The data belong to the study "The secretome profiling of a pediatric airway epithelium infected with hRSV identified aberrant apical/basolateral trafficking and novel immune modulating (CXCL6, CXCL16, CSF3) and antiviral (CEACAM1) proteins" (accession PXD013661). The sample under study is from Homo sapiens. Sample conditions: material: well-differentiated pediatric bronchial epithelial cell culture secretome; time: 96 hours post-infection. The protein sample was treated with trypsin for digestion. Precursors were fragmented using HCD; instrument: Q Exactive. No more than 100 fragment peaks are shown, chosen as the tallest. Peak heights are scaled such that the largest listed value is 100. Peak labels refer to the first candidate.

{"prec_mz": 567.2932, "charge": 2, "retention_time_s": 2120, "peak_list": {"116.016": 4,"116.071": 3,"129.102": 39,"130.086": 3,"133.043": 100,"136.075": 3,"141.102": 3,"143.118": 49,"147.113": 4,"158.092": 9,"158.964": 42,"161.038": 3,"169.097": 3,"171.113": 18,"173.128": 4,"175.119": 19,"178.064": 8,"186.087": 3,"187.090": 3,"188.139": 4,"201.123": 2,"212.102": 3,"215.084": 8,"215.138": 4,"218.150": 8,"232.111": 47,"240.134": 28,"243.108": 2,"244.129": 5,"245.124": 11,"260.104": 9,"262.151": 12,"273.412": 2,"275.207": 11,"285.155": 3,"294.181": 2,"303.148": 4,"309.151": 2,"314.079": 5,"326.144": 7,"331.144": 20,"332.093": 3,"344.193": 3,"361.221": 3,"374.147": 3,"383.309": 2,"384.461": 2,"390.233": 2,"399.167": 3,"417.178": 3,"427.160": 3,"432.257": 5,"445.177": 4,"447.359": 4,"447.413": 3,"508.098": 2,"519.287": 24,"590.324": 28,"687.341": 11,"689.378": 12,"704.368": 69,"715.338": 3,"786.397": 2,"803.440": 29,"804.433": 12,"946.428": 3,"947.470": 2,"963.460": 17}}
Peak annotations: y_1 at 175.119, y_2 at 262.151, y_3 at 361.221, y_4 at 432.257, y_5 at 519.287, y_6 at 590.324, y_7 at 704.368, y_8 at 803.440, y_9 at 963.460, b_2 at 171.113, b_3 at 331.144, y_1-NH3 at 158.092, y_2-NH3 at 245.124, y_3-NH3 at 344.193, y_7-NH3 at 687.341, a_2 at 143.118, a_3 at 303.148, internal NA at 186.087, internal C[+57.0215]V-CO at 232.111, internal C[+57.0215]V at 260.104, internal VNA at 285.155, internal C[+57.0215]VN at 374.147, imm C(cam) at 133.043
ID: GLC[+57.0215]VNASAVSR
Match confidence: 99%
Other contenders: n/a
Modified residues: carbamidomethylation on C3
Molecular formula: C45H80N16O16S
Precursor error: +5.2 ppm
Explained intensity: 64%
Bond coverage: 9 of 10
Source protein: Insulin-like growth factor-binding protein 3 (IGFBP3, P17936)
Location: 112-122
Measured neutral mass: 1132.572 Da
Residues whose order the peaks leave open: G1-L2